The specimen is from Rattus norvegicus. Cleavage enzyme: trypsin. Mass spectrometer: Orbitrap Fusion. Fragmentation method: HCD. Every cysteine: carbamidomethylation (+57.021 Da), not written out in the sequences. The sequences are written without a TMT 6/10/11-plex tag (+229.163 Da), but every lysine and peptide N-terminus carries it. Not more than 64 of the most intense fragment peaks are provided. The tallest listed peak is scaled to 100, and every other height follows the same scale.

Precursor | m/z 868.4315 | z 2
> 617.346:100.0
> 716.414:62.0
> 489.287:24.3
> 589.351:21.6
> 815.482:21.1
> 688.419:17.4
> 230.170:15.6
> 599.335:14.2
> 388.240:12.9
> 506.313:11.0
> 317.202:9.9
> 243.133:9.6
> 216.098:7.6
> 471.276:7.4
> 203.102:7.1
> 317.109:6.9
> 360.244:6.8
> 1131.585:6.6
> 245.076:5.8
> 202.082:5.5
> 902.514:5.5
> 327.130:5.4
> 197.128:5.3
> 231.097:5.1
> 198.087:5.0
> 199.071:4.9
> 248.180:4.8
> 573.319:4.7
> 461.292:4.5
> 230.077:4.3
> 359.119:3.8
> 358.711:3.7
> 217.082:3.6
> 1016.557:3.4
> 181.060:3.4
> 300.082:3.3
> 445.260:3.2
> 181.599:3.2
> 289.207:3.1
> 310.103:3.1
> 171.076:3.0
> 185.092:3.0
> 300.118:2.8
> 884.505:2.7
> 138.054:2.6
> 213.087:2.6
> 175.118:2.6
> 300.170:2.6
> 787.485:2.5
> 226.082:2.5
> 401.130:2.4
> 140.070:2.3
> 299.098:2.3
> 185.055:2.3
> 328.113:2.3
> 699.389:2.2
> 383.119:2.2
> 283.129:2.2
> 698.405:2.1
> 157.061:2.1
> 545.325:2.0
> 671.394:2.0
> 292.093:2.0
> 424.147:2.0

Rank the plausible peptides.
SATQVVSNDENTEL
Estimated confidence: 99%
Other contenders: n/a

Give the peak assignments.
198.087 int NT-H2O
202.082 int SN
203.102 int TE-CO
213.087 int TE-H2O
216.098 int NT
217.082 int DE-CO
230.077 int ND
230.170 intact tag
231.097 int TE
243.133 y2-H2O
245.076 int DE
289.207 a1
299.098 int SND-H2O
317.109 int SND
317.202 b1
359.119 int NDE
360.244 a2
388.240 b2
461.292 a3
471.276 b3-H2O
489.287 b3
589.351 a4
599.335 b4-H2O
617.346 b4
688.419 a5
698.405 b5-H2O
699.389 b5-NH3
716.414 b5
787.485 a6
815.482 b6
884.505 b7-H2O
902.514 b7
1016.557 b8
1131.585 b9